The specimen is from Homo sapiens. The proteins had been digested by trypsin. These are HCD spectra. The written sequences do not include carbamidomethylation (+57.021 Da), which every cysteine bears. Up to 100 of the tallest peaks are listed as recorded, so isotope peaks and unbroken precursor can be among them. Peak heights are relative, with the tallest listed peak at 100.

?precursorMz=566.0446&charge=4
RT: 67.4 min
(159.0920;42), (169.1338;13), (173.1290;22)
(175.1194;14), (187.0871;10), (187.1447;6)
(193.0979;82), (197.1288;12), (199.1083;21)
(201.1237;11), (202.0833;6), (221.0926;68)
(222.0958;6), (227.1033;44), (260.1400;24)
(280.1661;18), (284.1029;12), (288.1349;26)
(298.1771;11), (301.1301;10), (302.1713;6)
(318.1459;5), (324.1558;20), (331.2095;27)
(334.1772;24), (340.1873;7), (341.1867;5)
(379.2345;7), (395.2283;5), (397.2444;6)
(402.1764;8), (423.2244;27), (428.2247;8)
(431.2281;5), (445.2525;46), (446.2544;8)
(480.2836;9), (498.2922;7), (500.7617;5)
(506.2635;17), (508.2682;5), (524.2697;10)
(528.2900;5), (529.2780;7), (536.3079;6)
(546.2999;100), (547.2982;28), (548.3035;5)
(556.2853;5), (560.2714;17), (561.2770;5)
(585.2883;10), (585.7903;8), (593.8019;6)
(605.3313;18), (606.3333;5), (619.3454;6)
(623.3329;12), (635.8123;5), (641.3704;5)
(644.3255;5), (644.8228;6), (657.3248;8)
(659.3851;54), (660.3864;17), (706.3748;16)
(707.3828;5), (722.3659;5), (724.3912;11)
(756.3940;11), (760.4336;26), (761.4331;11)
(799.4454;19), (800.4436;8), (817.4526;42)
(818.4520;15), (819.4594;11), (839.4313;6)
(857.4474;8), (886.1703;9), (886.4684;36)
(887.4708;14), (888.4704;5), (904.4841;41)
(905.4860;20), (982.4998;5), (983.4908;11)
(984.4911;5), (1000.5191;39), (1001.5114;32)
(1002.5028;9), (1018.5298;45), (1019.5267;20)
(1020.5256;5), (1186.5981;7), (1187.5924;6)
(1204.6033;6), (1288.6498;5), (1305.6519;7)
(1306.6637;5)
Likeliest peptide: GYLPEPVTVTWNSGTLTNGVR [very strong, 99%]
Modified residues: none; Formula: C101H157N27O32; Calculated mass: 2260.1488 Da; Intensity explained: 83%; Cleavages seen: 18 of 20; Order taken from the database: G1-Y2, G19-V20
Peak identities:
y1: 175.1194
y3: 331.2095
y4: 445.2525
y5: 546.2999
y6: 659.3851
y7: 760.4336
y8: 817.4526
y9: 904.4841
y10: 1018.5298
y11: 1204.6033
y12: 1305.6519
b2: 221.0926
b3: 334.1772
b4: 431.2281
b5: 560.2714
b6: 657.3248
b7: 756.3940
b8: 857.4474
y4-17: 428.2247
y5-18: 528.2900
y5-17: 529.2780
y6-18: 641.3704
y8-18: 799.4454
y9-18: 886.4684
y10-18: 1000.5191
y10-18(2+): 500.7617
y11-18: 1186.5981
y11-18(2+): 593.8019
y12-18(2+): 644.3255
y12-17(2+): 644.8228
b8-18: 839.4313
a2: 193.0979
int PV-28: 169.1338
int VT-28: 173.1290
int PV: 197.1288
int PE-28: 199.1083
int VT: 201.1237
int NS: 202.0833
int PE: 227.1033
int TW-28: 260.1400
int PVT-18: 280.1661
int TW: 288.1349
int PVT: 298.1771
int WN: 301.1301
int TVT: 302.1713
int PEP: 324.1558
int LPE: 340.1873
int PVTV: 397.2444
int TWN: 402.1764
int PEPV: 423.2244
int PVTVT: 498.2922
int PEPVT: 524.2697
imm W: 159.0920
b2 13C: 222.0958
y4 13C: 446.2544
y5 13C: 547.2982
y5 13C2: 548.3035
b5 13C: 561.2770
y6 13C: 660.3864
y7 13C: 761.4331
y8-18 13C: 800.4436
y8 13C: 818.4520
y8 13C2: 819.4594
y9-18 13C: 887.4708
y9-18 13C2: 888.4704
y9 13C: 905.4860
y10 13C: 1019.5267
y10 13C2: 1020.5256
y11-18 13C: 1187.5924
y12 13C: 1306.6637